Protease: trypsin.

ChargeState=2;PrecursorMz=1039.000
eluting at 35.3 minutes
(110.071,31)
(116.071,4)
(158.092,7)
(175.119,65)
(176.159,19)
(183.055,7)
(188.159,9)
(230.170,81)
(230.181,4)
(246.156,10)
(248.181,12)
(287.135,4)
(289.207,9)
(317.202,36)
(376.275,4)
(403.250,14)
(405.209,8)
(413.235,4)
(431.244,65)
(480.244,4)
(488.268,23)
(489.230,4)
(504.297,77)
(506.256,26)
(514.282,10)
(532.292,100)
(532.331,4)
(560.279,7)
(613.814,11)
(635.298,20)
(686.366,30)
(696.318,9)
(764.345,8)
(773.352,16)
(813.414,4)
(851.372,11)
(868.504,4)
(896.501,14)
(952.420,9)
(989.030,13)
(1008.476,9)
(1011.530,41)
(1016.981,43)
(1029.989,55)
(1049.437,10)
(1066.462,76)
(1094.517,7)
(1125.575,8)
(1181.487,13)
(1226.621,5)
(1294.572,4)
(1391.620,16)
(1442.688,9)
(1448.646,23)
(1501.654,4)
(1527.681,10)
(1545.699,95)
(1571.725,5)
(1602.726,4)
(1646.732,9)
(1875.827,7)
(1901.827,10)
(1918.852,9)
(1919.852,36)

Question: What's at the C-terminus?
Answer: It is arginine (R).

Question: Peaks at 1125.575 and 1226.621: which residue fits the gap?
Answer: Measured gap 101.046 versus residue mass 101.048: a match to threonine (T).

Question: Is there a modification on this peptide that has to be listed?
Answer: Yes, record a TMT 6/10/11-plex tag on the N-terminus.

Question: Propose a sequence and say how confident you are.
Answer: [TMT6plex]-SNTPGPLDNTSEETTER 99%

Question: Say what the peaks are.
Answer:
158.09 y1-NH3
175.12 y1
230.17 tag ion
287.14 y2-NH3
289.21 a1
317.20 b1
403.25 a2
405.21 y3
413.24 b2-H2O
431.24 b2
480.24 internal-PGPLD
489.23 y4-NH3
504.30 a3
506.26 y4
514.28 b3-H2O
532.29 b3
635.30 y5
686.37 b5
696.32 y12++
764.35 y6
773.35 y14++
851.37 y7
868.50 a7
896.50 b7
952.42 y8
1011.53 b8
1029.99 parent-H2O++
1049.44 y9-NH3
1066.46 y9
1125.58 b9
1181.49 y10
1226.62 b10
1294.57 y11
1391.62 y12
1442.69 b12
1448.65 y13
1527.68 y14-H2O
1545.70 y14
1571.73 b13